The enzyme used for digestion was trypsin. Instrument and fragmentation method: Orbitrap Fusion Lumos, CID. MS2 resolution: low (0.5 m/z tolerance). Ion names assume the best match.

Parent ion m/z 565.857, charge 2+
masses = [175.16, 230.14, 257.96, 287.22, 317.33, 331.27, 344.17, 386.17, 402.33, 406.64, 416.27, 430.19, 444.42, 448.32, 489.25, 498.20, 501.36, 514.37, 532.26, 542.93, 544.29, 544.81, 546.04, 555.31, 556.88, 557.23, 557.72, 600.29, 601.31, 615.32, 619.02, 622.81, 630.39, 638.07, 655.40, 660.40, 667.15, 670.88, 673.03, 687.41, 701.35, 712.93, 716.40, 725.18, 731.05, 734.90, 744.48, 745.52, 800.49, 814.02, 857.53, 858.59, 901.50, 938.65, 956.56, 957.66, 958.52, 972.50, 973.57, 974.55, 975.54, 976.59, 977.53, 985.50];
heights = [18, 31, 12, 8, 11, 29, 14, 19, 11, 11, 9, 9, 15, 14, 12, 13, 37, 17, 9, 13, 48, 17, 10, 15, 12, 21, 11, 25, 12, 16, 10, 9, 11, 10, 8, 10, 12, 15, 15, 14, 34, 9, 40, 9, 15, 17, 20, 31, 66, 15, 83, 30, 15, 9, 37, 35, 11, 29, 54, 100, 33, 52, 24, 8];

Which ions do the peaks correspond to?
857.53,b7
800.49,y8
501.36,b3
956.56,b8
701.35,y7
858.59,b7 isotope
331.27,b1
744.48,b6
175.16,y1
444.42,y4
687.41,b5
556.88,p-H2O++
402.33,a2
630.39,y6
430.19,b2
938.65,b8-H2O

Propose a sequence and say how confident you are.
[TMT6plex]-TVAVSGLVR
P(correct): 99%

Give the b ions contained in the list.
b1, b2, b3, b5, b6, b7 and b8.

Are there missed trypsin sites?
None present.

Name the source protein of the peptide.
Phakinin (BFSP2, Q28177, Bos taurus), residues 44 to 52; the same sequence is also encoded elsewhere (other genes: 1).